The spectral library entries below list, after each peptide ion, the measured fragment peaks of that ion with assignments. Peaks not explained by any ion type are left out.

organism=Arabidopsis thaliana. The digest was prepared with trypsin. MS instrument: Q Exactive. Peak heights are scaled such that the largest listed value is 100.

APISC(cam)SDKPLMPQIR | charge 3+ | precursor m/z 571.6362
133.0430 | 2 [immonium C(cam)],
141.1030 | 24 [a2],
169.0980 | 30 [b2],
173.1300 | 2 [internal-IS-CO],
175.1200 | 10 [y1],
183.1500 | 37 [internal-PI-CO],
201.1250 | 5 [internal-IS],
211.1450 | 20 [internal-PI],
220.0760 | 3 [internal-SC(cam)-CO],
226.1200 | 10 [internal-PQ],
244.1300 | 5 [internal-DK],
248.0710 | 12 [internal-SC(cam)],
257.1640 | 5 [y4++],
282.1840 | 4 [b3],
288.2030 | 3 [y2],
298.1780 | 4 [internal-PIS],
313.1530 | 5 [internal-SDK-H2O],
331.1640 | 4 [internal-SDK],
335.1040 | 3 [internal-SC(cam)S],
342.1840 | 3 [internal-PLM],
363.0990 | 5 [internal-C(cam)SD],
369.2180 | 3 [b4],
416.2660 | 3 [y3],
427.7520 | 7 [y7++],
450.1320 | 10 [internal-SC(cam)SD],
491.1930 | 3 [internal-C(cam)SDK],
491.8010 | 6 [y8++],
496.2930 | 6 [y4-NH3],
513.3180 | 67 [y4],
547.9570 | 7 [y14+++],
592.8300 | 3 [y10++],
644.3590 | 29 [y5],
660.2680 | 6 [internal-PISC(cam)SD],
672.8460 | 11 [y11++],
707.3570 | 3 [y12-H2O++],
716.3620 | 48 [y12++],
731.3090 | 3 [b7],
757.4450 | 15 [y6],
772.9050 | 25 [y13++],
821.4320 | 6 [y14++],
837.4790 | 3 [y7-NH3],
854.4970 | 100 [y7],
859.4060 | 2 [b8],
982.5950 | 9 [y8],
1097.6260 | 4 [y9],
1184.6550 | 6 [y10]
Reliability: firm, 99%

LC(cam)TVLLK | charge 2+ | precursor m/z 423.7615
129.1030 | 50 [y1-H2O],
130.0870 | 41 [y1-NH3],
133.0430 | 5 [immonium C(cam)],
147.1140 | 66 [y1],
242.1870 | 6 [y2-H2O],
246.1280 | 19 [a2],
260.1980 | 46 [y2],
274.1250 | 23 [b2],
296.1970 | 5 [internal-TVL-H2O],
314.2100 | 48 [internal-TVL],
343.1440 | 21 [internal-C(cam)TV-H2O],
361.1560 | 46 [internal-C(cam)TV],
373.2830 | 47 [y3],
456.2250 | 7 [b4-H2O],
472.3510 | 16 [y4],
474.2380 | 32 [b4],
573.3990 | 77 [y5],
587.3320 | 5 [b5],
733.4330 | 100 [y6]
Reliability: firm, 99%

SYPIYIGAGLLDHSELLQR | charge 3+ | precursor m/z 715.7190
136.0760 | 34 [immonium Y],
175.1200 | 15 [y1],
183.1500 | 100 [internal-PI-CO],
211.1450 | 61 [internal-PI],
223.1090 | 80 [a2],
249.1610 | 26 [internal-IY-CO],
251.1040 | 11 [b2],
277.1550 | 11 [internal-IY],
286.1560 | 13 [y2-NH3],
299.1720 | 10 [internal-IGAG],
303.1780 | 6 [y2],
334.1780 | 7 [internal-YIG],
348.1580 | 6 [b3],
374.2090 | 44 [internal-YPI],
416.2670 | 6 [y3],
441.7440 | 9 [y7++],
487.2970 | 5 [internal-PIYI],
529.3490 | 10 [y4],
555.8030 | 6 [y9++],
632.3540 | 5 [y17+++],
640.8560 | 15 [y11++],
658.3940 | 9 [y5],
676.3750 | 11 [y12++],
695.8790 | 8 [y13-H2O++],
704.8840 | 60 [y13++],
745.4240 | 28 [y6],
761.4260 | 32 [y14++],
833.9500 | 5 [y15-H2O++],
834.4550 | 5 [y15-NH3++],
842.9590 | 52 [y15++],
882.4840 | 40 [y7],
899.5070 | 8 [y16++],
948.0280 | 7 [y17++],
997.5120 | 36 [y8],
1110.5959 | 28 [y9],
1223.6930 | 6 [y10],
1280.7000 | 16 [y11],
1351.7330 | 6 [y12],
1408.7581 | 26 [y13]
Reliability: firm, 99%